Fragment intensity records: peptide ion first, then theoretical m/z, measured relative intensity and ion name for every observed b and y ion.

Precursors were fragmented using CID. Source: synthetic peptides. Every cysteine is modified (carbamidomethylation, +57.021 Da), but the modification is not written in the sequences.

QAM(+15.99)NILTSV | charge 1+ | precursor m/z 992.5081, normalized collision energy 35
peak 306.166 1 [y3]
peak 347.138 3 [b3]
peak 419.250 2 [y4]
peak 461.181 5 [b4]
peak 532.334 1 [y5]
peak 574.265 37 [b5]
peak 646.377 5 [y6]
peak 687.349 76 [b6]
peak 788.397 80 [b7]
peak 793.412 15 [y7]
peak 864.450 1 [y8]
peak 875.429 100 [b8]

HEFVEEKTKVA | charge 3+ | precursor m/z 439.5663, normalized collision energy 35
peak 159.113 1 [y3^2+]
peak 189.123 15 [y2]
peak 257.126 1 [b4^2+]
peak 267.109 23 [b2]
peak 273.684 10 [y5^2+]
peak 317.218 8 [y3]
peak 321.648 6 [b5^2+]
peak 338.205 100 [y6^2+]
peak 386.169 6 [b6^2+]
peak 414.177 24 [b3]
peak 418.266 48 [y4]
peak 452.261 4 [y8^2+]
peak 513.246 29 [b4]
peak 525.795 34 [y9^2+]
peak 546.361 21 [y5]
peak 564.788 72 [b9^2+]
peak 590.316 34 [y10^2+]
peak 614.322 44 [b10^2+]
peak 642.288 85 [b5]
peak 675.404 11 [y6]
peak 771.331 15 [b6]
peak 804.446 5 [y7]
peak 899.426 4 [b7]
peak 1000.473 3 [b8]

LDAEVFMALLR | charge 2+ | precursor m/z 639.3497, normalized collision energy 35
peak 229.118 8 [b2]
peak 288.203 14 [y2]
peak 300.155 8 [b3]
peak 302.186 1 [y5^2+]
peak 375.720 1 [y6^2+]
peak 401.287 23 [y3]
peak 425.254 1 [y7^2+]
peak 429.198 15 [b4]
peak 472.324 25 [y4]
peak 525.294 6 [y9^2+]
peak 528.266 34 [b5]
peak 603.365 32 [y5]
peak 675.335 12 [b6]
peak 750.433 100 [y6]
peak 806.375 12 [b7]
peak 849.502 37 [y7]
peak 877.412 12 [b8]
peak 978.544 10 [y8]
peak 990.496 15 [b9]
peak 1049.581 17 [y9]
peak 1103.581 8 [b10]
peak 1164.608 2 [y10]

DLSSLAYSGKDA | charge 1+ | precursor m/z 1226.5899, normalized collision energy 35
peak 390.198 3 [y4]
peak 403.182 1 [b4]
peak 477.230 13 [y5]
peak 516.266 2 [b5]
peak 587.304 9 [b6]
peak 640.294 30 [y6]
peak 711.331 23 [y7]
peak 750.367 11 [b7]
peak 824.415 9 [y8]
peak 837.399 8 [b8]
peak 894.420 4 [b9]
peak 911.447 12 [y9]
peak 998.479 19 [y10]
peak 1022.515 10 [b10]
peak 1111.563 37 [y11]
peak 1137.542 100 [b11]

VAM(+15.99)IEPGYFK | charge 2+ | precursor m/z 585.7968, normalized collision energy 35
peak 171.113 1 [b2]
peak 294.181 8 [y2]
peak 306.163 1 [y5^2+]
peak 318.148 15 [b3]
peak 370.684 1 [y6^2+]
peak 427.226 1 [y7^2+]
peak 431.232 9 [b4]
peak 457.245 1 [y3]
peak 500.744 100 [y8^2+]
peak 514.266 2 [y4]
peak 536.263 28 [y9^2+]
peak 560.275 28 [b5]
peak 611.319 63 [y5]
peak 657.328 1 [b6]
peak 714.349 1 [b7]
peak 740.361 42 [y6]
peak 853.445 48 [y7]
peak 877.412 11 [b8]
peak 1000.481 15 [y8]
peak 1024.481 4 [b9]
peak 1071.518 2 [y9]

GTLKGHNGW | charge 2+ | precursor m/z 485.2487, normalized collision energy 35
peak 159.076 20 [b2]
peak 205.097 28 [y1]
peak 229.142 1 [b5^2+]
peak 257.114 1 [y4^2+]
peak 262.119 18 [y2]
peak 272.160 3 [b3]
peak 297.672 5 [b6^2+]
peak 349.672 7 [y6^2+]
peak 354.693 47 [b7^2+]
peak 376.162 27 [y3]
peak 383.204 100 [b8^2+]
peak 400.255 4 [b4]
peak 406.214 47 [y7^2+]
peak 456.738 4 [y8^2+]
peak 457.277 14 [b5]
peak 513.220 4 [y4]
peak 570.242 38 [y5]
peak 594.336 54 [b6]
peak 698.337 26 [y6]
peak 708.379 20 [b7]
peak 765.400 31 [b8]
peak 811.421 16 [y7]

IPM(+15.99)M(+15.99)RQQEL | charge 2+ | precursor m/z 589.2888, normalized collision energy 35
peak 211.144 1 [b2]
peak 261.145 1 [y2]
peak 331.162 1 [b5^2+]
peak 337.185 1 [y5^2+]
peak 358.180 1 [b3]
peak 389.203 1 [y3]
peak 395.191 1 [b6^2+]
peak 410.703 1 [y6^2+]
peak 459.220 6 [b7^2+]
peak 484.220 6 [y7^2+]
peak 505.215 1 [b4]
peak 517.262 1 [y4]
peak 523.742 39 [b8^2+]
peak 532.747 100 [y8^2+]
peak 661.316 1 [b5]
peak 673.363 2 [y5]
peak 789.375 2 [b6]
peak 820.398 3 [y6]
peak 917.433 3 [b7]
peak 967.434 5 [y7]
peak 1046.476 1 [b8]
peak 1064.486 1 [y8]